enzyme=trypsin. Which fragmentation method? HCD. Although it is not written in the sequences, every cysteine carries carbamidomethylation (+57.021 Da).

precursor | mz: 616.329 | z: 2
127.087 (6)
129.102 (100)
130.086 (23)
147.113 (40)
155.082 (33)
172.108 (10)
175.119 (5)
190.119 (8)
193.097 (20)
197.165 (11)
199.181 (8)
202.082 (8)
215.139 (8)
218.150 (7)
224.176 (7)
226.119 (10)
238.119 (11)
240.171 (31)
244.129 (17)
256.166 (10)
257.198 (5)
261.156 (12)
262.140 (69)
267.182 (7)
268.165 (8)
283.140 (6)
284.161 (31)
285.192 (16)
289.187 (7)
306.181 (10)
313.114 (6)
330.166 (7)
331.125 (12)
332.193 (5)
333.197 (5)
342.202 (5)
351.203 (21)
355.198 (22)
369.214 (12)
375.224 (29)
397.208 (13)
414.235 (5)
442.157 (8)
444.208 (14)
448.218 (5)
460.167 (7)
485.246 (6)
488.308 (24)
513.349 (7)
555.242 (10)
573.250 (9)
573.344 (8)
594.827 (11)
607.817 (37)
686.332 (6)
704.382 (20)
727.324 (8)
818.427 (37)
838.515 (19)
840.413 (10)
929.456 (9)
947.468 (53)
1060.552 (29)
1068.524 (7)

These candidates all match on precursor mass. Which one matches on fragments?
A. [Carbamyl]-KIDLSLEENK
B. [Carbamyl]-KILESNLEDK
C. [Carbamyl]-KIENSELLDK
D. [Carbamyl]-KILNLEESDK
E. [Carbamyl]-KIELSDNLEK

Answer: C ([Carbamyl]-KIENSELLDK). Per candidate, the matched b and y ions number 6 for A, 6 for B, 11 for C, 6 for D and 7 for E.

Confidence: 99%
Peak labels: 129.102 = y1-H2O, 130.086 = y1-NH3, 147.113 = y1, 172.108 = b1, 202.082 = int(NS), 244.129 = y2-H2O, 257.198 = a2, 262.140 = y2, 267.182 = b2-H2O, 268.165 = b2-NH3, 285.192 = b2, 313.114 = int(ENS-H2O), 330.166 = int(SEL), 331.125 = int(ENS), 342.202 = int(LLD), 375.224 = y3, 397.208 = b3-NH3, 414.235 = b3, 444.208 = int(IENS), 460.167 = int(ENSE), 488.308 = y4, 607.817 = p-NH3^2, 704.382 = y6, 727.324 = b6-NH3, 818.427 = y7, 840.413 = b7-NH3, 929.456 = y8-H2O, 947.468 = y8, 1060.552 = y9, 1068.524 = b9-NH3